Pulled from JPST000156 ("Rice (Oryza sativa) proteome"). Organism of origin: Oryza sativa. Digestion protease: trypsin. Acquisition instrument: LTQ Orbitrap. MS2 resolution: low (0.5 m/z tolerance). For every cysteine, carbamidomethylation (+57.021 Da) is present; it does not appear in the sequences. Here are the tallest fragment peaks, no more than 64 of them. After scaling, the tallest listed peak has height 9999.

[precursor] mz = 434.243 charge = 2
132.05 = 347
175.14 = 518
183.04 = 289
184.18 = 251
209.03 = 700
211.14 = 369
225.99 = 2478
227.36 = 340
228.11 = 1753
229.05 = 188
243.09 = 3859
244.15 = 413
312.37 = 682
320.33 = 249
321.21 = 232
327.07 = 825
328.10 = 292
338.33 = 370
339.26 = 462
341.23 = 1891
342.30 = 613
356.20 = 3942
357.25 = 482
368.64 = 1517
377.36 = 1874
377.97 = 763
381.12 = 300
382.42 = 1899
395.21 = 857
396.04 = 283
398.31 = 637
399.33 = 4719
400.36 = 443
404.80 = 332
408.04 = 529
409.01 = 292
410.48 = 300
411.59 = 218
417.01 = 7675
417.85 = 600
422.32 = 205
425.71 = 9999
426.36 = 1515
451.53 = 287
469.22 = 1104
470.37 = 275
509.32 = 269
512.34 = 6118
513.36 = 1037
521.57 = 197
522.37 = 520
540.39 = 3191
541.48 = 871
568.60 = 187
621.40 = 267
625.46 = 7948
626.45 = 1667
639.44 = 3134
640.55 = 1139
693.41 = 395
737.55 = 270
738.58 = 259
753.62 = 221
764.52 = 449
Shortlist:
  NQILSHR | 0.50
  NQLLSHR | 0.50
Ions assigned (first sequence):
175.14 → y1
225.99 → b2-NH3
243.09 → b2
312.37 → y2
339.26 → b3-NH3
356.20 → b3
357.25 → b3 13C
377.36 → y6++
399.33 → y3
400.36 → y3 13C
469.22 → b4
470.37 → b4 13C
512.34 → y4
513.36 → y4 13C
625.46 → y5
626.45 → y5 13C
693.41 → b6